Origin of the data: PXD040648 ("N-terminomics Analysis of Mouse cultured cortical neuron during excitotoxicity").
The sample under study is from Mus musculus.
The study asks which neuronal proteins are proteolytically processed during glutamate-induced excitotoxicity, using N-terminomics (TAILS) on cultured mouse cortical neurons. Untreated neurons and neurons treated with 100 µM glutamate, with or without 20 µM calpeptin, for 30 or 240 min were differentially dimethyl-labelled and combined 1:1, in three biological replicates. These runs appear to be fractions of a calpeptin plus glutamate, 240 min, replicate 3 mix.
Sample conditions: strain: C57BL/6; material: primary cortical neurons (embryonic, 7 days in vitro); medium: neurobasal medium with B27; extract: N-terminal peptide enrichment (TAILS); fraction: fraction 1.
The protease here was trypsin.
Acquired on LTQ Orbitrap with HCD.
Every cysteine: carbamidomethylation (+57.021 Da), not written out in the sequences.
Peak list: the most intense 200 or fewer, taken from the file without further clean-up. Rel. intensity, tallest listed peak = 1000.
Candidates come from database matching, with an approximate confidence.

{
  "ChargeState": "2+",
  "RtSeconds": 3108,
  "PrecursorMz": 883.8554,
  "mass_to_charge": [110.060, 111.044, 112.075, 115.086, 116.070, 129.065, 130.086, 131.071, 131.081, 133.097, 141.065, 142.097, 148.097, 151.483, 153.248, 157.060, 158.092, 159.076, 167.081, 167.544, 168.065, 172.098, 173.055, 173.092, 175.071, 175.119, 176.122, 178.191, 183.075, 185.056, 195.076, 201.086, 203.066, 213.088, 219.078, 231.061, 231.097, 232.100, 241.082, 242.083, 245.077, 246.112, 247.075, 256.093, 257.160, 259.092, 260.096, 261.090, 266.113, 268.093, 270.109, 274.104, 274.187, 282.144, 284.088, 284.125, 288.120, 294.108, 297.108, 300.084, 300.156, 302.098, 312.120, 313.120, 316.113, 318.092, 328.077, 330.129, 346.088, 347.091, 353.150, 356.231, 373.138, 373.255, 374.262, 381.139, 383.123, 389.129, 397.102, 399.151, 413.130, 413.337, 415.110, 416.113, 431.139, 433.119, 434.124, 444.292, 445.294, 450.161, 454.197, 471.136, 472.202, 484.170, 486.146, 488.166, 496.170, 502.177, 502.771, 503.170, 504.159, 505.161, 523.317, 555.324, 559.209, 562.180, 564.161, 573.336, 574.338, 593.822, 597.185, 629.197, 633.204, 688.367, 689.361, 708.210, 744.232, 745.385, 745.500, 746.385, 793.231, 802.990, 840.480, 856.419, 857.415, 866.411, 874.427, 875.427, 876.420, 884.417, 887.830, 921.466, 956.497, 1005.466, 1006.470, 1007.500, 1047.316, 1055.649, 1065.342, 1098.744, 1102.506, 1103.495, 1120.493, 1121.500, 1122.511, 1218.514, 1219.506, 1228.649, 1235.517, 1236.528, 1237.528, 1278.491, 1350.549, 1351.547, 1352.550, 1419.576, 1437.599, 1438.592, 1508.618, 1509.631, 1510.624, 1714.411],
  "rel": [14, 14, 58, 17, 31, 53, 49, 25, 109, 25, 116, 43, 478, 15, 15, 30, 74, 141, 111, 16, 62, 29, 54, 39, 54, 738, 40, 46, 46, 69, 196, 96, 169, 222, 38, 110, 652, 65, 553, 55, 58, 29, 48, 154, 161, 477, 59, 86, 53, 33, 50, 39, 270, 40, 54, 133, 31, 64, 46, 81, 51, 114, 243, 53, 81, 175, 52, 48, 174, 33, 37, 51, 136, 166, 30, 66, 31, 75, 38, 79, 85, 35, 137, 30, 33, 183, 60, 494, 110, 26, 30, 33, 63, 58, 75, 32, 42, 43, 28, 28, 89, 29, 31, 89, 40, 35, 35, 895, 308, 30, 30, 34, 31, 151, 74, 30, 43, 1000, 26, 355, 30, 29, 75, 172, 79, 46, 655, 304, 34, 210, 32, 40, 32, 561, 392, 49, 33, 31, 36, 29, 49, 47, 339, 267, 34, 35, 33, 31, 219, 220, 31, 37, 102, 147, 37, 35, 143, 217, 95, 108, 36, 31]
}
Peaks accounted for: 175.119 [y1 +R], 274.187 [y2 +V], 373.255 [y3 +V], 444.292 [y4 +A], 573.336 [y5 +E], 688.367 [y6 +D], 745.385 [y7 +G], 874.427 [y8 +E], 1005.466 [y9 +M], 1120.493 [y10 +D], 1235.517 [y11 +D], 1350.549 [y12 +D], 1508.618 [y14 +AS], 259.092 [b2 +EE], 330.129 [b3 +A], 158.092 [y1-NH3], 257.160 [y2-NH3], 356.231 [y3-NH3], 555.324 [y5-H2O], 856.419 [y8-H2O], 1419.576 [y13-H2O], 241.082 [b2-H2O], 312.120 [b3-H2O], 399.151 [b4-H2O], 744.232 [b7-H2O], 231.097 [a2], 131.081 [int. AS-CO], 141.065 [int. AS-H2O], 159.076 [int. AS], 173.055 [int. GD], 173.092 [int. EA-CO], 175.071 [int. SD-CO], 183.075 [int. EA-H2O], 185.056 [int. SD-H2O], 201.086 [int. EA], 203.066 [int. SD], 219.078 [int. DM-CO], 231.061 [int. DD], 245.077 [int. DE], 247.075 [int. DM], 256.093 [int. ASD-H2O], 261.090 [int. ME], 270.109 [int. EAS-H2O], 274.104 [int. ASD], 282.144 [int. EAV-H2O], 284.088 [int. EGD-H2O], 288.120 [int. EAS], 300.084 [int. SDD-H2O], 300.156 [int. EAV], 302.098 [int. EGD], 316.113 [int. DEA], 318.092 [int. SDD], 346.088 [int. DDD], 373.138 [int. GDEA], 389.129 [int. ASDD], 431.139 [int. EGDE], 433.119 [int. SDDD], 176.122 [y1+i], 232.100 [a2+i], 242.083 [b2-H2O+i], 260.096 [b2+i], 313.120 [b3-H2O+i], 347.091 [int. DDD+i], 374.262 [y3+i], 434.124 [int. SDDD+i], 445.294 [y4+i], 574.338 [y5+i], 746.385 [y7+i], 857.415 [y8-H2O+i], 875.427 [y8+i], 1006.470 [y9+i], 1121.500 [y10+i], 1122.511 [y10+2i], 1236.528 [y11+i], 1237.528 [y11+2i], 1351.547 [y12+i], 1352.550 [y12+2i], 1509.631 [y14+i], 1510.624 [y14+2i]
Ranked matches:
  EEASDDDMEGDEAVVR | 0.99
PTMs: none; Chemical formula: C68H107N19O34S; Monoisotopic mass: 1765.6949 Da; Explained intensity: 75%; Bonds covered: 14 of 15; Organism: Mus musculus; Measured neutral mass: 1765.696 Da